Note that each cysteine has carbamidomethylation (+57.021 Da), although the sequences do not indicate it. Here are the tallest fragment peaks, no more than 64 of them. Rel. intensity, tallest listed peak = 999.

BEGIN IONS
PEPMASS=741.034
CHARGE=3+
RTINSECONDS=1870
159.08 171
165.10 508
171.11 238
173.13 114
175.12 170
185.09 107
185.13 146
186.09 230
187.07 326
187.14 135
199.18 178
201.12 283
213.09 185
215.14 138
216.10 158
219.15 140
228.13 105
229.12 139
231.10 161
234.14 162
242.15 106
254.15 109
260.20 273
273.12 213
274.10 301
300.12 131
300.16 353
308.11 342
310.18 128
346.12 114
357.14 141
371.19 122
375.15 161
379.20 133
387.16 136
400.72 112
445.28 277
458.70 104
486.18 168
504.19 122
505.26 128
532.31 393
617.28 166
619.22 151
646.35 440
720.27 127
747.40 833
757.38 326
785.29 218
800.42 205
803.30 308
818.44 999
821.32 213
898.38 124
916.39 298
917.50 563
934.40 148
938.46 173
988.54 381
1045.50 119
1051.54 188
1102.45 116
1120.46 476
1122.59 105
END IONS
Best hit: SGETEDTTIADIAVATNSGQIK (99%)
Mods: none; Calculated monoisotopic mass: 2220.0758 Da; Intensity explained: 73%; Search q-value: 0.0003; Neutral mass: 2220.080 Da; Order taken from the database: S1-E3, A10-D11, G19-Q20, I21-K22
Ions assigned:
GE-28 internal	159.08
AV internal	171.11
IA internal	185.13
GQ internal	186.09
GE internal	187.07
TI-28 internal	187.14
DI-28 internal	201.12
ET-18 internal	213.09
TI internal	215.14
TN internal	216.10
DI internal	229.12
ET internal	231.10
QI internal	242.15
y2	260.20
SGQ internal	273.12
b3	274.10
IAD internal	300.16
TED internal	346.12
b4-18	357.14
ADIA internal	371.19
b4	375.15
NSGQ internal	387.16
y8-18^2	400.72
y4	445.28
b5-18	486.18
b5	504.19
y5	532.31
b6	619.22
y6	646.35
b7	720.27
y7	747.40
y8-18	800.42
b8-18	803.30
y8	818.44
b8	821.32
b9-18	916.39
y9	917.50
b9	934.40
y10	988.54
b11-18	1102.45
b11	1120.46

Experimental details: Protease used: trypsin. Instrument used: Q Exactive. Fragmentation used: HCD.